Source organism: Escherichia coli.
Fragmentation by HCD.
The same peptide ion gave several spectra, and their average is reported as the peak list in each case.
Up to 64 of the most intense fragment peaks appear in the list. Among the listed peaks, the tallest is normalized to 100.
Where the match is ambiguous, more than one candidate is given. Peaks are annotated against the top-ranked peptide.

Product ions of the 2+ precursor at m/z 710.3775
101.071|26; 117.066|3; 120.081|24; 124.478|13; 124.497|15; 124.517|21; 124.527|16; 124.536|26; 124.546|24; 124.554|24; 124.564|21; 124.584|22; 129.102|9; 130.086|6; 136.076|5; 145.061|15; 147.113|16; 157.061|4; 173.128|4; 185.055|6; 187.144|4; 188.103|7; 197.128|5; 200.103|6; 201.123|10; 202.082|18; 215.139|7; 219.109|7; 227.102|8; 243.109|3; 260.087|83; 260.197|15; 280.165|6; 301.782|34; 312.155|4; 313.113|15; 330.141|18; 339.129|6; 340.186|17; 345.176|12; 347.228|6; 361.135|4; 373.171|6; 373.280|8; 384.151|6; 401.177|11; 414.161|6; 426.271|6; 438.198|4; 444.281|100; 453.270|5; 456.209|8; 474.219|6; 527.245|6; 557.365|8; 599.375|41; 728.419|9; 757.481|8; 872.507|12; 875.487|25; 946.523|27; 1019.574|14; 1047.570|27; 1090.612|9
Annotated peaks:
m/z 147.11: y1 +K
m/z 260.20: y2 +L
m/z 347.23: y3 +S
m/z 444.28: y4 +P
m/z 557.37: y5 +I
m/z 757.48: y7 +SL
m/z 872.51: y8 +D
m/z 1019.57: y9 +F
m/z 1090.61: y10 +A
m/z 202.08: b2 +SN
m/z 330.14: b3 +Q
m/z 401.18: b4 +A
m/z 129.10: y1-H2O
m/z 130.09: y1-NH3
m/z 426.27: y4-H2O
m/z 185.06: b2-NH3
m/z 313.11: b3-NH3
m/z 384.15: b4-NH3
m/z 101.07: imm. Q
m/z 120.08: imm. F
Candidates, best first:
- SNQAFDSLIPSLK | confident
Chemical formula: C63H102N16O21 | Theoretical neutral mass: 1418.7405 Da | From protein: Putative ABC transporter arginine-binding protein 2 (artI, P30859) | Protein's organism: Escherichia coli